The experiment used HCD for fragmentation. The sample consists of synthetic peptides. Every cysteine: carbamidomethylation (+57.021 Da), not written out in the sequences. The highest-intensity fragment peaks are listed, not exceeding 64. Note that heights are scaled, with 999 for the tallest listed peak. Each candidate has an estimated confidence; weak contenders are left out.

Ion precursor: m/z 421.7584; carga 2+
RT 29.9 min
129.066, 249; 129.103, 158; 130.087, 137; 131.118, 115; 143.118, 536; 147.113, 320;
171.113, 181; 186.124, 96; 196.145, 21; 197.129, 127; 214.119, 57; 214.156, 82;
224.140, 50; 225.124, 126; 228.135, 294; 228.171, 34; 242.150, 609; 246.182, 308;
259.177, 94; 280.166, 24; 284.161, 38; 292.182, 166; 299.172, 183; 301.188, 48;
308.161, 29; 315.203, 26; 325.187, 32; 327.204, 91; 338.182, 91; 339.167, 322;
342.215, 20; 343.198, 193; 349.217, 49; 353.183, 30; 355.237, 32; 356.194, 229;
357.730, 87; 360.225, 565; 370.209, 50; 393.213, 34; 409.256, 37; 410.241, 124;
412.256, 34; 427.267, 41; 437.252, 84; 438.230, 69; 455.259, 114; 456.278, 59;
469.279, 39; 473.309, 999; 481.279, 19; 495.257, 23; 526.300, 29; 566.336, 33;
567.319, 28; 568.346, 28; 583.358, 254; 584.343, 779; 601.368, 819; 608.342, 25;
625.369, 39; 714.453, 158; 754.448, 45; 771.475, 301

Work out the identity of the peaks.
b2 at 129.066 | y1-H2O at 129.103 | y1-NH3 at 130.087 | internal GL-CO at 143.118 | y1 at 147.113 | internal GL at 171.113 | internal NV-CO at 186.124 | internal NV at 214.119 | a3 at 214.156 | b3-H2O at 224.140 | internal LN at 228.135 | y2-H2O at 228.171 | b3 at 242.150 | y2 at 246.182 | internal GLQ at 299.172 | y5²⁺ at 301.188 | internal LNV at 327.204 | y3-H2O at 342.215 | y3-NH3 at 343.198 | y6-NH3²⁺ at 349.217 | b4-NH3 at 353.183 | internal LQL at 355.237 | internal QLN at 356.194 | y6²⁺ at 357.730 | y3 at 360.225 | b4 at 370.209 | internal GLQL at 412.256 | internal QLNV at 455.259 | y4-NH3 at 456.278 | internal LQLN at 469.279 | y4 at 473.309 | y5-NH3 at 584.343 | y5 at 601.368 | y6 at 714.453 | y7-NH3 at 754.448 | y7 at 771.475

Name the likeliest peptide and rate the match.
AGLQLNVK
Confidence: 0.99

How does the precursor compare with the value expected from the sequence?
Calculated m/z: 421.7584; error: +0.1 ppm.